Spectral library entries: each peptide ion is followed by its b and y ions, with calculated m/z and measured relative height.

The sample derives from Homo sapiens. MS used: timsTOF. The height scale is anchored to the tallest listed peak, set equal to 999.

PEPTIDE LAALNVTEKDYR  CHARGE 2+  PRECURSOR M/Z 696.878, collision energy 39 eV
256.166 ... 692 <b3>
338.182 ... 999 <y2>
453.209 ... 702 <y3>
581.304 ... 483 <y4>
582.361 ... 680 <b6>
683.409 ... 604 <b7>
710.347 ... 450 <y5>
811.394 ... 461 <y6>
812.451 ... 362 <b8>
910.463 ... 505 <y7>
1024.506 ... 758 <y8>

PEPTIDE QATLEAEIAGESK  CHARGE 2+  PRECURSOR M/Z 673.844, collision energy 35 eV
414.235 ... 593 <b4>
420.209 ... 645 <y4>
491.246 ... 843 <y5>
543.277 ... 583 <b5>
604.330 ... 250 <y6>
614.314 ... 999 <b6>
733.373 ... 468 <y7>
804.410 ... 645 <y8>
933.452 ... 260 <y9>
1046.536 ... 614 <y10>
1147.584 ... 541 <y11>
1218.621 ... 874 <y12>

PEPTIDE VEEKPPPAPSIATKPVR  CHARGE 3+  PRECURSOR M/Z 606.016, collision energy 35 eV
371.240 ... 237 <y3>
484.798 ... 375 <y9++>
568.843 ... 473 <y11++>
600.383 ... 440 <y5>
617.369 ... 999 <y12++>
665.896 ... 651 <y13++>
671.420 ... 256 <y6>
680.361 ... 500 <b6>
784.504 ... 381 <y7>
794.464 ... 880 <y15++>
848.451 ... 191 <b8>
871.536 ... 440 <y8>
968.589 ... 296 <y9>
1032.536 ... 125 <b10>
1136.679 ... 191 <y11>

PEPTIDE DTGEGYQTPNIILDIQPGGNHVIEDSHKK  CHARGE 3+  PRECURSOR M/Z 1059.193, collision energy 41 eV
546.793 ... 556 <y9++>
614.326 ... 533 <y5>
623.231 ... 263 <b6>
660.836 ... 631 <y12++>
709.363 ... 999 <y13++>
751.289 ... 383 <b7>
829.934 ... 376 <y15++>
852.337 ... 458 <b8>
887.448 ... 421 <y16++>
943.990 ... 729 <y17++>
1000.532 ... 376 <y18++>
1092.580 ... 413 <y9>
1162.621 ... 428 <y21++>
1176.517 ... 278 <b11>
1213.145 ... 571 <y22++>
1277.175 ... 330 <y23++>
1289.601 ... 511 <b12>
1658.861 ... 346 <y15>